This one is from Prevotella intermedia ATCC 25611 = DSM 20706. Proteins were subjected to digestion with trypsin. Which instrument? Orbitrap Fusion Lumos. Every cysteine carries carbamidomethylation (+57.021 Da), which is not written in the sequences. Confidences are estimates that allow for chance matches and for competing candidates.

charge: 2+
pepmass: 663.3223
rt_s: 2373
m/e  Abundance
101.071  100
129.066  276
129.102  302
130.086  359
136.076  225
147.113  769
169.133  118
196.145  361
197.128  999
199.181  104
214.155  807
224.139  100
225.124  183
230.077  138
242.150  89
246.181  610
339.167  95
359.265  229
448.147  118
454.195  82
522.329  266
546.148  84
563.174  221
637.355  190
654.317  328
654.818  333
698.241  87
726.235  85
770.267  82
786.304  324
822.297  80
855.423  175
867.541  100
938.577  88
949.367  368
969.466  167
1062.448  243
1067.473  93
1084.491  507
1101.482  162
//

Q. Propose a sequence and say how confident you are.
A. QIDNW[Dioxidation]DYLVK
Probability: 90%

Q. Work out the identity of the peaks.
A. 101.07 is a1; 129.10 is y1-H2O; 130.09 is y1-NH3; 136.08 is imm. Y; 147.11 is y1; 214.16 is a2; 224.14 is b2-H2O; 225.12 is b2-NH3; 230.08 is DN internal; 242.15 is b2; 246.18 is y2; 339.17 is b3-H2O; 359.27 is y3; 448.15 is DNW[Dioxidation] internal; 454.20 is b4-NH3; 522.33 is y4; 563.17 is DNW[Dioxidation]D internal; 637.36 is y5; 654.32 is precursor-H2O^2; 654.82 is precursor-H2O^2+i; 786.30 is b6-H2O; 855.42 is y6; 949.37 is b7-H2O; 969.47 is y7; 1062.45 is b8-H2O; 1067.47 is y8-NH3; 1084.49 is y8

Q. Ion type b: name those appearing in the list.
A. b2.

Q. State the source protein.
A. Pyruvate:ferredoxin (Flavodoxin) oxidoreductase (nifJ, A0A2M8TLQ2), residues 778 to 787 (other genes whose proteins hold it: 2).

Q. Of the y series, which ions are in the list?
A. y1, y2, y3, y4, y5, y6, y7 and y8.